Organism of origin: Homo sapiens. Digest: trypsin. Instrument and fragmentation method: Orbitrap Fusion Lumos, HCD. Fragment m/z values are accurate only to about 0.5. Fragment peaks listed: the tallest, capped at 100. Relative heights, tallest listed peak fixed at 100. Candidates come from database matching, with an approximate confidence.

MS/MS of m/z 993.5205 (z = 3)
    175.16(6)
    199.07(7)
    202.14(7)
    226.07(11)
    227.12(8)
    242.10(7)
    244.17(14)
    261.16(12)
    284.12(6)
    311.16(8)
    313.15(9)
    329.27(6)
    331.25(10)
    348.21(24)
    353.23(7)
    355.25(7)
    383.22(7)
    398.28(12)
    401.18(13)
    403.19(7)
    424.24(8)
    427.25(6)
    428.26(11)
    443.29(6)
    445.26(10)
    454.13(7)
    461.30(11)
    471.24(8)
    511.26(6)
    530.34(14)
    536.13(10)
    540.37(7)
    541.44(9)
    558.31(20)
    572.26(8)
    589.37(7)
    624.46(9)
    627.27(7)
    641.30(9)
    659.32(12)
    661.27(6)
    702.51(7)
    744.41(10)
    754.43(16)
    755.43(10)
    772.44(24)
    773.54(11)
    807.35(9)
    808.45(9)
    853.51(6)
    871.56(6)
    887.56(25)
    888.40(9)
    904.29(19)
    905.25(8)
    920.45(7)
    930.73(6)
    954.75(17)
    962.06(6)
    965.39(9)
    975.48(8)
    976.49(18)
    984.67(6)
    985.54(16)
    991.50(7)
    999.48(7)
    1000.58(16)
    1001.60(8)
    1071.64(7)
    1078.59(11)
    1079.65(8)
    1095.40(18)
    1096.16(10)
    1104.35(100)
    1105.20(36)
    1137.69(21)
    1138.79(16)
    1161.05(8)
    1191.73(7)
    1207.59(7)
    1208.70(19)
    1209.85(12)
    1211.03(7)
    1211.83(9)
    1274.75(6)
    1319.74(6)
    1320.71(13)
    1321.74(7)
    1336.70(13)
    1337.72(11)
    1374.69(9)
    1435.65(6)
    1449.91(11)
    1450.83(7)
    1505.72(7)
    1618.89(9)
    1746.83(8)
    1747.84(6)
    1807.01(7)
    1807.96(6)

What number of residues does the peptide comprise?
Peptide length = 27 residues.

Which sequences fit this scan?
DKSNITIPSDTPEMLQAHINALQISNK, 90%

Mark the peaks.
y2 261.16
y3 348.21
y4 461.30
y5 589.37
y6 702.51
y8 887.56
y9 1000.58
y10 1137.69
y11 1208.70
y12 1336.70
y13 1449.91
y16 1807.01
y16++ 904.29
y17++ 954.75
y20++ 1104.35
y21++ 1161.05
b2 244.17
b3 331.25
b4 445.26
b5 558.31
b6 659.32
b7 772.44
b10 1071.64
y4-H2O 443.29
y5-NH3 572.26
y11-NH3 1191.73
y12-NH3 1319.74
b2-H2O 226.07
b3-H2O 313.15
b4-H2O 427.25
b4-NH3 428.26
b5-H2O 540.37
b6-H2O 641.30
b7-H2O 754.43
a5 530.34
a7 744.41
y8 iso1 888.40
y9 iso1 1001.60
y10 iso1 1138.79
y11 iso1 1209.85
y12 iso1 1337.72
y13 iso1 1450.83
y16 iso1 1807.96

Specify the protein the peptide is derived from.
Nebulin (NEB, P20929), residues 4188 to 4214.

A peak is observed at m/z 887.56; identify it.
The peak at m/z 887.56 comes from y8, that is, the last 8 residues (NALQISNK), charge 1+.

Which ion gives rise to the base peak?
Peak m/z 1104.35 -> y20++: the last 20 residues (PSDTPEMLQAHINALQISNK), charge 2+.

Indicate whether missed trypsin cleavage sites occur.
The enzyme failed to cut after K2, giving a count of 1.